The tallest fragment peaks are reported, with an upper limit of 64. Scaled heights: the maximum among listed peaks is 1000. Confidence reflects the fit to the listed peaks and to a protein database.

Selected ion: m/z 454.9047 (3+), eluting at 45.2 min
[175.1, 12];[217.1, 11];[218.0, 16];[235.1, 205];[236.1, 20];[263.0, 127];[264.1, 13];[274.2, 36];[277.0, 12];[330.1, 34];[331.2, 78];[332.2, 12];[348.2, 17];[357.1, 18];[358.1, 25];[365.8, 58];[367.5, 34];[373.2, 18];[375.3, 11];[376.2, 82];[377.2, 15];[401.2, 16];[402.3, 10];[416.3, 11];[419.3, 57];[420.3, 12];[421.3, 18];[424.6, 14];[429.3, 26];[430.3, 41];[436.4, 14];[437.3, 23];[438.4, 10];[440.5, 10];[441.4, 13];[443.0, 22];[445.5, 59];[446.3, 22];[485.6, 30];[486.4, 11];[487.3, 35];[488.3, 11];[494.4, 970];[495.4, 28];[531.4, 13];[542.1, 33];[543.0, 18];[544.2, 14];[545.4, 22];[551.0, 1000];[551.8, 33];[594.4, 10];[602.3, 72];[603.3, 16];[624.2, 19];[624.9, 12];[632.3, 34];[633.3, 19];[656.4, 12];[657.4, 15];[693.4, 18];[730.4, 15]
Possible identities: {"N[Deamidated]FLAGEKDNVVR": "confident"}
Modified residues: deamidation on N1; Calculated mass: 1361.6939 Da; Mass error: -1.2 ppm; Intensity explained: 75%; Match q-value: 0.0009; Measured neutral mass: 1361.692 Da; Stretches of unproven order: N1-F2, A4-E6, N9-V10, V11-R12
What each peak is:
235.1 a2+
263.0 b2+
274.2 y2+
358.1 b3-H2O+
365.8 y6++
376.2 b3+
377.2 b3+ isotope
419.3 a4+
429.3 b4-H2O+
487.3 y4+
488.3 y4+ isotope
494.4 y9++
545.4 b10++
551.0 y10++
602.3 y5+
603.3 y5+ isotope

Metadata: Enzyme: trypsin. Acquisition details: instrument LTQ Orbitrap Velos, fragmentation CID. Fragment masses are of low resolution, good to about 0.5 m/z.